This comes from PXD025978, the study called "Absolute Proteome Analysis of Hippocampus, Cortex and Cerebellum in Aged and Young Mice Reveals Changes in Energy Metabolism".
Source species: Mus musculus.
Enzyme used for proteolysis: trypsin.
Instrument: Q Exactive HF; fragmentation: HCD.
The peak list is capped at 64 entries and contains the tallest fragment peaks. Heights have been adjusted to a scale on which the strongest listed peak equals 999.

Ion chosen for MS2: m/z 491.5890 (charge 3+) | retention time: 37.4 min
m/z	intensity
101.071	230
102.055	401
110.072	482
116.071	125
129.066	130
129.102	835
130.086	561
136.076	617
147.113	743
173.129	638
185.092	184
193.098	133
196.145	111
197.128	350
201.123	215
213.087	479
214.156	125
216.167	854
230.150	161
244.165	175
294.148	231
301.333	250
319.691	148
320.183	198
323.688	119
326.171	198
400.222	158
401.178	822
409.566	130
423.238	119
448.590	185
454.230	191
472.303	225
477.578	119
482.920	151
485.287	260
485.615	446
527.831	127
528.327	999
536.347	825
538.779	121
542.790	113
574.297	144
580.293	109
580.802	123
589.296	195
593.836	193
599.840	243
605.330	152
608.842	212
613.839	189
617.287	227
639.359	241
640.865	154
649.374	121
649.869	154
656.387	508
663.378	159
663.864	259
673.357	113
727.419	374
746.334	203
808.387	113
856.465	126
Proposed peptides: {"PDLAGYEAQGARPK": 0.99}
Modifications: none
Formula: C64H101N19O21
Mass error: +2.2 ppm
Explained intensity: 44%
Bonds covered: 10 of 13
From protein: G-protein-signaling modulator 1 (Gpsm1, Q6IR34)
Organism: Mus musculus
Observed mass: 1471.745 Da
Order not fixed by the main ion series: P1-D2, G10-R12
Peak labels: 101.071: imm(Q), 102.055: imm(E), 129.102: y1-H2O, 130.086: y1-NH3, 136.076: imm(Y), 147.113: y1, 185.092: a2, 213.087: b2, 244.165: y2, 320.183: y6-NH3 2+, 326.171: b3, 454.230: b5, 528.327: y5, 538.779: y10 2+, 574.297: y11 2+, 589.296: a6, 617.287: b6, 639.359: y6-NH3, 656.387: y6, 727.419: y7, 746.334: b7, 856.465: y8